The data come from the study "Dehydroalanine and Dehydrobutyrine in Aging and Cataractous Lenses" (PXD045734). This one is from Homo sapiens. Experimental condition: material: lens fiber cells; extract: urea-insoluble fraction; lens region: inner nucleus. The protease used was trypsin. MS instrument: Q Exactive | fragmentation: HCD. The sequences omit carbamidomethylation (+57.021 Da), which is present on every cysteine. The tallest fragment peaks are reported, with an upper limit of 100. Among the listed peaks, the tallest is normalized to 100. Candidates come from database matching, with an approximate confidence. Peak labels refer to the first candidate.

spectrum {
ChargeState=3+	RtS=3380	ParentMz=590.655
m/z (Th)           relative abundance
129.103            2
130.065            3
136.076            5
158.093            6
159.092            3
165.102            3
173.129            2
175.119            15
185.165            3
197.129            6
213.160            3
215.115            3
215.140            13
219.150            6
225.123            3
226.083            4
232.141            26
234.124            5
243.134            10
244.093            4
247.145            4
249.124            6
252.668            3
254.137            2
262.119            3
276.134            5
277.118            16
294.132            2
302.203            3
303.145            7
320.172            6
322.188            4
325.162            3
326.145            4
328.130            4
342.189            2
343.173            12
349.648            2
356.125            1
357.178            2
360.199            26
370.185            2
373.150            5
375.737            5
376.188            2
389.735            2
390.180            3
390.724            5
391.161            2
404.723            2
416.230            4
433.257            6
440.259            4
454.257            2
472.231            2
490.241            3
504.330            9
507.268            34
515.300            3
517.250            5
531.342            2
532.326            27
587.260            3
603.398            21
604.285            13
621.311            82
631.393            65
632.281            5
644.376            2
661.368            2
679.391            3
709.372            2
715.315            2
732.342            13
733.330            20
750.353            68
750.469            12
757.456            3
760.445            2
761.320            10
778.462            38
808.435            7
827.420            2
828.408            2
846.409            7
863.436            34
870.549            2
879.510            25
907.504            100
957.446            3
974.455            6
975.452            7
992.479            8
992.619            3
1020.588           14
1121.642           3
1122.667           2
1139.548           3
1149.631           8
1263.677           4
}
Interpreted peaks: immonium Y (136.076), y1-NH3 (158.093), y1 (175.119), int LV-CO (185.165), int LV (213.160), y2-NH3 (215.115), int EL-CO (215.140), int VF-CO (219.150), int EL-H2O (225.123), int EN-H2O (226.083), y2 (232.141), int NF-CO (234.124), int EL (243.134), int EN (244.093), int VF (247.145), int FE-CO (249.124), y4²⁺ (254.137), int NF (262.119), int FQ (276.134), int FE (277.118), b2-NH3 (303.145), b2 (320.172), y3-H2O (342.189), y3-NH3 (343.173), int LEN (357.178), y3 (360.199), int ENF-H2O (373.150), int VFE (376.188), b6²⁺ (389.735), int NFQ (390.180), int ENF (391.161), b3-NH3 (416.230), b3 (433.257), b7²⁺ (454.257), y4-NH3 (490.241), a4 (504.330), y4 (507.268), b4-NH3 (515.300), b4 (532.326), a5 (603.398), y5-NH3 (604.285), y5 (621.311), b5 (631.393), y6-H2O (732.342), y6-NH3 (733.330), y6 (750.353), a6 (750.469), b6-H2O (760.445), b6 (778.462), y7-NH3 (846.409), y7 (863.436), a7 (879.510), b7 (907.504), y8-NH3 (975.452), y8 (992.479), b8 (1020.588), a9 (1121.642), y9 (1139.548), b9 (1149.631), b10 (1263.677)
Best candidate: YRLVVFELENFQGR 99%
Formula: C82H124N22O22; Measured neutral mass: 1768.943 Da; Cleavage: one end was not made by the enzyme; Residues the ladder does not order: Y1-R2